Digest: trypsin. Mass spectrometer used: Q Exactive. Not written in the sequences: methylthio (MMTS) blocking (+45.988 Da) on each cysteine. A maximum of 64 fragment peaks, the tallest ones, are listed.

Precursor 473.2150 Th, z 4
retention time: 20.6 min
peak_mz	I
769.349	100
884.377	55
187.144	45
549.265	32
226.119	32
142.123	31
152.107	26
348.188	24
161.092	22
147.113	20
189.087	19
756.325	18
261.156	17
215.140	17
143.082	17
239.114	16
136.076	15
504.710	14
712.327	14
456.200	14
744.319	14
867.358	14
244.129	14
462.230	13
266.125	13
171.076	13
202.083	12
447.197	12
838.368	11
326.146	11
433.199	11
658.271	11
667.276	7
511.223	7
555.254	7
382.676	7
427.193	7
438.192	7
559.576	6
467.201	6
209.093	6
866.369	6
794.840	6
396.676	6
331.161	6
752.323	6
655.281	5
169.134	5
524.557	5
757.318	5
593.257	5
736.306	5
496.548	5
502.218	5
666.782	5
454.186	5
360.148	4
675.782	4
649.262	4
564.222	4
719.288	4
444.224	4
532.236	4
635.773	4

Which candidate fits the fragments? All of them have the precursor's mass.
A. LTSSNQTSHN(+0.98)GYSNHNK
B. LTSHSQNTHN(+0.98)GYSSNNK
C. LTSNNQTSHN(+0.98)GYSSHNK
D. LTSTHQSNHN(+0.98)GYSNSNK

D.

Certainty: 0.98
Ions assigned: 136.076: immonium Y, 147.113: y1+, 161.092: TS-CO internal, 171.076: TS-H2O internal, 187.144: a2+, 189.087: TS internal, 202.083: SN internal, 215.140: b2+, 239.114: TH internal, 244.129: y2-NH3+, 261.156: y2+, 266.125: HQ internal, 326.146: STH internal, 331.161: y3-NH3+, 348.188: y3+, 427.193: TSTH internal, 444.224: y4-H2O+, 462.230: y4+, 467.201: HQSN internal, 496.548: y13+++, 502.218: y9-H2O++, 511.223: y9++, 532.236: y5-NH3+, 549.265: y5+, 666.782: y12-H2O++, 667.276: y12-NH3++, 675.782: y12++, 712.327: y6+, 744.319: y13++, 752.323: y7-NH3+, 769.349: y7+, 794.840: y14++, 866.369: y8-H2O+, 884.377: y8+